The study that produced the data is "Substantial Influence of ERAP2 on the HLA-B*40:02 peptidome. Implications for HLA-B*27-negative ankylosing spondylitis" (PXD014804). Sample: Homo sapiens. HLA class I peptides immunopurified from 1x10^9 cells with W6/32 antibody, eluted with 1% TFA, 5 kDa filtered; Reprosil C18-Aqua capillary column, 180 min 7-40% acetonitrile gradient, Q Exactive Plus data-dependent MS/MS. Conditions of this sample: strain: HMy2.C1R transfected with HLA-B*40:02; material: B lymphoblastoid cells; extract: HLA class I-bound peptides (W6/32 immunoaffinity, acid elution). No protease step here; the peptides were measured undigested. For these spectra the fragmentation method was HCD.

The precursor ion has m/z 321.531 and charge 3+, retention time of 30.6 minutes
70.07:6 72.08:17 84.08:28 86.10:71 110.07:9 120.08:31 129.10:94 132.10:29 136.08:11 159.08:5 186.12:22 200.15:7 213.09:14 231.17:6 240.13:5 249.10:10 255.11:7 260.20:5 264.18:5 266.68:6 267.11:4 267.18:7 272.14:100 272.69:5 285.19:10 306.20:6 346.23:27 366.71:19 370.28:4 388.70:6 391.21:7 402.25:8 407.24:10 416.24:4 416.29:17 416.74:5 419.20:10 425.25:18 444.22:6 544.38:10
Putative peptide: RDFKGKVL - near certain
Modifications: none; Chemical formula: C44H75N13O11; Backbone bonds with an ion: 5 of 7; Species: Homo sapiens
Matched peaks:
132.10  y1
231.17  y2
416.29  y4
544.38  y5
272.69  y5²⁺
346.23  y6²⁺
272.14  b2
419.20  b3
366.71  b6²⁺
416.24  b7²⁺
264.18  y5-NH3²⁺
255.11  b2-NH3
407.24  b7-H2O²⁺
391.21  a3
186.12  int KG
285.19  int GKV
72.08  imm. V
84.08  imm. K-NH3
86.10  imm. L/I
120.08  imm. F